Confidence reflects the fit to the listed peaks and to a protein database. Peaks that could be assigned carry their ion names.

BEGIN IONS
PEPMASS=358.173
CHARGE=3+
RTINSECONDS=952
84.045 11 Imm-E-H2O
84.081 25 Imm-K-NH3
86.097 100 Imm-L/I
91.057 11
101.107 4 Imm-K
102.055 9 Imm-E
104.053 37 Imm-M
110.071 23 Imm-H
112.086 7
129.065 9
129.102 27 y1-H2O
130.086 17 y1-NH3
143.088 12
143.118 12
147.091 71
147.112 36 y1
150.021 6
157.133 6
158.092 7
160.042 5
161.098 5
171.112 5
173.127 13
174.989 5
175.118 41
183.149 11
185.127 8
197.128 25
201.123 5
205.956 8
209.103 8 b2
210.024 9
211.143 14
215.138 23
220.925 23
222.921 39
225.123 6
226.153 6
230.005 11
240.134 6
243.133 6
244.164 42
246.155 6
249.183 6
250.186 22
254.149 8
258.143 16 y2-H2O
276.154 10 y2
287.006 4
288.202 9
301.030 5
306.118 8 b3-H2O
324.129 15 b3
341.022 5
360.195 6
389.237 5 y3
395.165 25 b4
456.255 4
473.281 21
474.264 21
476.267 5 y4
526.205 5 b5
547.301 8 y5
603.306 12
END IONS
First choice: HADAMASIEK
P(correct): 99%
Intensity explained: 40%
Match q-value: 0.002
Source protein: Sulfatase-modifying factor enzyme-like domain-containing protein (NITMOv2_0132, A0A0K2G7I8)
Measured neutral mass: 1071.497 Da

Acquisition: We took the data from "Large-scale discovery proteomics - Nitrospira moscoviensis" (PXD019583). Sample origin: Nitrospira moscoviensis. Sample details: run type: fraction series; strain: M-1; genome: NZ_CP011801.1; material: cells; medium: NOB mineral salts medium with nitrite; setting: membrane bioreactor, steady state; extract: soluble protein fraction, high pH reversed-phase fractionated; fraction: high pH fraction 1. Enzyme: trypsin. MS used: Q Exactive.